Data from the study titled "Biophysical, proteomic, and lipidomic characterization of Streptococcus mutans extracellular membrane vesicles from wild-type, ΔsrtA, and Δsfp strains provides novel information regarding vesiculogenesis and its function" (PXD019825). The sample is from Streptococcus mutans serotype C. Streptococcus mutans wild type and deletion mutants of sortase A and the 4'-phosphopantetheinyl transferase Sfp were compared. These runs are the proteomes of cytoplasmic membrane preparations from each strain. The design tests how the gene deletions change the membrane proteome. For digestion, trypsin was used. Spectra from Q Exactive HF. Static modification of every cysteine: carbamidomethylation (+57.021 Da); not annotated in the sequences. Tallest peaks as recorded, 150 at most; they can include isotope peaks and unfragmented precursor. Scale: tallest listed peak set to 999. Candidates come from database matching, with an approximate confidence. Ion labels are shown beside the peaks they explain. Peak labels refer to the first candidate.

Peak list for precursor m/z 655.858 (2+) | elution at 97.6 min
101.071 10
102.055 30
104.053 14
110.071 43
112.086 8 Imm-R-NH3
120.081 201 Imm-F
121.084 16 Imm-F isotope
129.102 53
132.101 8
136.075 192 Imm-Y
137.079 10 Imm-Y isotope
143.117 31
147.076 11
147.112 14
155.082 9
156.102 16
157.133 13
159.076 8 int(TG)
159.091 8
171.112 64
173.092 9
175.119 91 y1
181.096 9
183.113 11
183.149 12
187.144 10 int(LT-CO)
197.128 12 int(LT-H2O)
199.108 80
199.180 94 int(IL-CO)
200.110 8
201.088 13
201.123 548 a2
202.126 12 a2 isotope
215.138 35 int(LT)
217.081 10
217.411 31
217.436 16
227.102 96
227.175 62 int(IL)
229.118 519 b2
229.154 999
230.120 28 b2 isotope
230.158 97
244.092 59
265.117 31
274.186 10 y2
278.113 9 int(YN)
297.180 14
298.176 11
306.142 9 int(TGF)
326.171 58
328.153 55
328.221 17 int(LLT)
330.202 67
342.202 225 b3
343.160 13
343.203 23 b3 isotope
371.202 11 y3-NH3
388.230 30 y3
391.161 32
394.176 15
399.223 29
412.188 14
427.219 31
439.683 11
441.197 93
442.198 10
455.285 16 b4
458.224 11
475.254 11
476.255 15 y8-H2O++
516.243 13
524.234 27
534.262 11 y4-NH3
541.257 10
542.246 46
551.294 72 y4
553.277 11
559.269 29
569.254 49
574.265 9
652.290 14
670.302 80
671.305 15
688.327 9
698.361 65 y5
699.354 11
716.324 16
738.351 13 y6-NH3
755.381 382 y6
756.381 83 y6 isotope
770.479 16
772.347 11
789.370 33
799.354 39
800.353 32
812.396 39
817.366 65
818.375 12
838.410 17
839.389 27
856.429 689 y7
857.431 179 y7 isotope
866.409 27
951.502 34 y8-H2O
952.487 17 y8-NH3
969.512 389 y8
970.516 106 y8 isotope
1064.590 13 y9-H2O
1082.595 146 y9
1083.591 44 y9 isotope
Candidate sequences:
* DILLTGFYNVR (confident, 99%)
Formula: C61H95N15O17; Calculated mass: 1309.7030 Da; Intensity explained: 60%; Cleavages seen: 9 of 10; Neutral mass: 1309.701 Da